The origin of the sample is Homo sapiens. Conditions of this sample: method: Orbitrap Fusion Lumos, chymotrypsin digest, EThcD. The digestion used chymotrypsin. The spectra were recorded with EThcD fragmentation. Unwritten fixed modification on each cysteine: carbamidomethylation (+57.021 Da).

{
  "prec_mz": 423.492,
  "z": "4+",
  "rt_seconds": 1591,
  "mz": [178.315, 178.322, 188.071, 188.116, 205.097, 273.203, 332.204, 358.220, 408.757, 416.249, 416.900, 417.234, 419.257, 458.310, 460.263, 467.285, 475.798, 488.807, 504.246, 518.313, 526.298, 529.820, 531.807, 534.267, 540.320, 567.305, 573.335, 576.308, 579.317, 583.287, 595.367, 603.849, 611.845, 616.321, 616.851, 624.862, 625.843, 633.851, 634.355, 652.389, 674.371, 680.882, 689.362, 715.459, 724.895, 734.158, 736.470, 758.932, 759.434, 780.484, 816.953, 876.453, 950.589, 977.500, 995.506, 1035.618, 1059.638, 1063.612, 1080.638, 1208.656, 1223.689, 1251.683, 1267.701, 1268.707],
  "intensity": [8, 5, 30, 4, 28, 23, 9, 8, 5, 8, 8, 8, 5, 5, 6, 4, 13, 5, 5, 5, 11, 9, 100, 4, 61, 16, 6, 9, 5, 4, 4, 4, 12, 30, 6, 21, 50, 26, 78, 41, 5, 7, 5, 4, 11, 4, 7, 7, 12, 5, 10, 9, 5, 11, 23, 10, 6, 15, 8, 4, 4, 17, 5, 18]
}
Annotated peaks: {"624.86": "y11++", "458.31": "z4", "715.46": "z6 +RT", "408.76": "z7++ +T", "529.82": "z9++ +EI", "573.34": "z10++ +S", "616.85": "z11++ +S", "680.88": "z12++ +Q", "758.93": "z13++ +R", "332.20": "c3 +TGR", "460.26": "c4 +Q", "876.45": "c8", "977.50": "c9 +T", "567.31": "c10++ +R", "674.37": "c12++ +TI", "724.90": "c13++ +T", "526.30": "c14+++ +K", "1059.64": "z9+H", "759.43": "z13++ iso1"}
Call: TGRQSSEITRTITKL, probability 99%
Intensity explained: 19%; Cleavages seen: 12 of 14; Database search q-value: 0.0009; Species: Homo sapiens